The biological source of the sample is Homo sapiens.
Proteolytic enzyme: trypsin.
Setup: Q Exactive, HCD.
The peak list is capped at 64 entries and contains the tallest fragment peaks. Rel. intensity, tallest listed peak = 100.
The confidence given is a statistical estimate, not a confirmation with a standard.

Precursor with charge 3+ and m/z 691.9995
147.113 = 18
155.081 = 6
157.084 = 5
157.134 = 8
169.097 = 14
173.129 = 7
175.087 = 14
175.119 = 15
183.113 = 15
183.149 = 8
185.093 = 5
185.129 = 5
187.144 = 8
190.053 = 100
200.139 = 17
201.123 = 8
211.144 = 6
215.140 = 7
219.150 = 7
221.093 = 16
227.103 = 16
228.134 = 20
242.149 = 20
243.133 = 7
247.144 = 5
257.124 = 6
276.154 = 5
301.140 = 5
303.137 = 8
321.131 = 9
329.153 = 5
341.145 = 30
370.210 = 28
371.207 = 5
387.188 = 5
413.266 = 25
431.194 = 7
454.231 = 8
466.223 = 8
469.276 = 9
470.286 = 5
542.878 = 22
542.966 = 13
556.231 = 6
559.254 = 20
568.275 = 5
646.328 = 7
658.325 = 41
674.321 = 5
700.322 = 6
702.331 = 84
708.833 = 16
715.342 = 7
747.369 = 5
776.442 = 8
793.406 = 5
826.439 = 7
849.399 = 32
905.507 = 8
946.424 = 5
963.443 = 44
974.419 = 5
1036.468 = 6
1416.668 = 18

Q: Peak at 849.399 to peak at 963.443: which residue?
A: The interval measures 114.044 and matches asparagine (N), residue mass 114.043.

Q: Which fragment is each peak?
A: 147.11 (y1 +K), 276.15 (y2 +E), 702.33 (y6), 849.40 (y7 +F), 963.44 (y8 +N), 1416.67 (y12), 708.83 (y12++), 190.05 (b1 +(ac)-M(ox)), 303.14 (b2 +L), 431.19 (b3 +Q), 559.25 (b4 +Q), 658.33 (b5 +V), 387.19 (y3-H2O), 700.32 (y12-NH3++), 169.10 (int. PA), 200.14 (int. QV-CO), 227.10 (int. PE), 228.13 (int. QV), 242.15 (int. LQ), 257.12 (int. QQ), 341.15 (int. PEN), 370.21 (int. LQQ), 454.23 (int. QVPE), 469.28 (int. LQQV), 568.28 (int. PENIN), 715.34 (int. PENINF)

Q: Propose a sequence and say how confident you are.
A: (ac)-M(ox)LQQVPENINFPAEEEK (prob. 99%)

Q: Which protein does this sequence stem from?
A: Isoleucine--tRNA ligase, cytoplasmic (IARS1, P41252), residues 1 to 17.

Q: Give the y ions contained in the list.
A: y1, y2, y6, y7, y8 and y12.

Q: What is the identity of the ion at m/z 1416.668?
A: m/z 1416.668 represents y12, namely the last 12 residues (PENINFPAEEEK), charge 1+.

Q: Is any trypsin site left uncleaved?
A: No missed sites.